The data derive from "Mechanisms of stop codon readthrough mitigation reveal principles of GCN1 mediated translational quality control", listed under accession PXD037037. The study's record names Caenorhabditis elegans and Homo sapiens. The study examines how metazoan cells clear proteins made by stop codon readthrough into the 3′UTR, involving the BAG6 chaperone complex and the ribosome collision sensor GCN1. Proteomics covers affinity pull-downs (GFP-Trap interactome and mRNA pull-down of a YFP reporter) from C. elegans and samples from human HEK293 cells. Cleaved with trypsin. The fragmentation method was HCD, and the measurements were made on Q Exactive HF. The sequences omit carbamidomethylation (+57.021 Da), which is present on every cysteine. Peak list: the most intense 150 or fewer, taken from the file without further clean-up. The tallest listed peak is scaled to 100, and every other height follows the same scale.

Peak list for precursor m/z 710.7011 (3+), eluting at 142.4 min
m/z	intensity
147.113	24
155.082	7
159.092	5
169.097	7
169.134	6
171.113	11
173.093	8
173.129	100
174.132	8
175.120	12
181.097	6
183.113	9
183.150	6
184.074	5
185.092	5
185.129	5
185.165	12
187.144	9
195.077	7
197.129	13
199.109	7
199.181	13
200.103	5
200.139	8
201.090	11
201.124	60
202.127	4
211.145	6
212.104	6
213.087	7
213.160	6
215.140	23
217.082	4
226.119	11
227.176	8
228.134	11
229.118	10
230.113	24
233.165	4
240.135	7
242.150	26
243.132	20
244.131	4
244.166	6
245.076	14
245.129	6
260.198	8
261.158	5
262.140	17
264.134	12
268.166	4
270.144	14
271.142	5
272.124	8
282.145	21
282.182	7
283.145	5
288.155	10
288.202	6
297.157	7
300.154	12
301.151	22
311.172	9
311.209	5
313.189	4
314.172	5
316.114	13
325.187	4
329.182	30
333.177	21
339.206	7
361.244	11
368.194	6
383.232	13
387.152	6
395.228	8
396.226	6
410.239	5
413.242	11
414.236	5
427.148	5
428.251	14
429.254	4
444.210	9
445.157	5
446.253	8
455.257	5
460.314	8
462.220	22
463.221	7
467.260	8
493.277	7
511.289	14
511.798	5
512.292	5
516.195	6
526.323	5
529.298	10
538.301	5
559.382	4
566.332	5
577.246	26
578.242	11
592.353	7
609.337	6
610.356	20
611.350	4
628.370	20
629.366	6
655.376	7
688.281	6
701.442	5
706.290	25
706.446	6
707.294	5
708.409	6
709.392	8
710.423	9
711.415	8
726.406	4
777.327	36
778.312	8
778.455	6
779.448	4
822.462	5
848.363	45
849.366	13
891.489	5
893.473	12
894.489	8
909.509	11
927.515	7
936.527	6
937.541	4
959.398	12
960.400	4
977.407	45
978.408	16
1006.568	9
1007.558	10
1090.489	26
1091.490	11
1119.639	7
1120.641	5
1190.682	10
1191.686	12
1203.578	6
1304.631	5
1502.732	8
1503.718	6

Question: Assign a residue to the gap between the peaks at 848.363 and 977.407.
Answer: Gap: 129.044 | Match: glutamate (E) | Residue mass: 129.043

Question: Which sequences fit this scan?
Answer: TVSLQVPTTIIEAAEDEADK, probability 99%

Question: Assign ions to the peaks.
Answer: 147.113 y1, 169.134 VP-CO internal, 171.113 PT-CO internal, 173.129 a2, 174.132 a2 isotope, 181.097 PT-H2O internal, 183.113 b2-H2O, 187.144 TI-CO internal, 197.129 VP internal, 199.109 PT internal, 199.181 II-CO internal, 200.139 QV-CO internal, 201.124 b2, 202.127 b2 isotope, 215.140 TI internal, 217.082 ED-CO internal, 227.176 II internal, 228.134 QV internal, 242.150 LQ internal, 243.132 IE internal, 244.131 y2-H2O, 245.076 ED internal, 262.140 y2, 270.144 b3-H2O, 272.124 EAA internal, 282.145 PTT-H2O internal, 288.155 b3, 300.154 PTT internal, 311.172 SLQ-H2O internal, 314.172 IEA internal, 316.114 AED internal, 325.187 QVP internal, 329.182 SLQ internal, 333.177 y3, 383.232 b4-H2O, 387.152 AAED internal, 413.242 PTTI internal, 428.251 VSLQ internal, 429.254 VSLQ internal isotope, 444.210 y4-H2O, 445.157 AEDE internal, 462.220 y4, 463.221 y4 isotope, 511.289 b5-H2O, 512.292 b5-H2O isotope, 526.323 PTTII internal, 529.298 b5, 577.246 y5, 610.356 b6-H2O, 628.370 b6, 688.281 y6-H2O, 706.290 y6, 707.294 y6 isotope, 777.327 y7, 848.363 y8, 849.366 y8 isotope, 909.509 b9-H2O, 927.515 b9, 959.398 y9-H2O, 960.400 y9-H2O isotope, 977.407 y9, 978.408 y9 isotope, 1090.489 y10, 1091.490 y10 isotope, 1203.578 y11, 1304.631 y12, 1502.732 y14

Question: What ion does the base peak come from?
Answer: That's a2 at m/z 173.129, in other words the first 2 residues (TV), charge 1+, minus CO.

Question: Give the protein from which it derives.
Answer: Ammonium transporter (amt-4, Q17663, Caenorhabditis elegans), residues 551 to 570.

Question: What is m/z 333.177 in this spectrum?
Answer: The signal at m/z 333.177 corresponds to y3, namely the last 3 residues (ADK), charge 1+.

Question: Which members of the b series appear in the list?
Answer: b2, b3, b5, b6 and b9.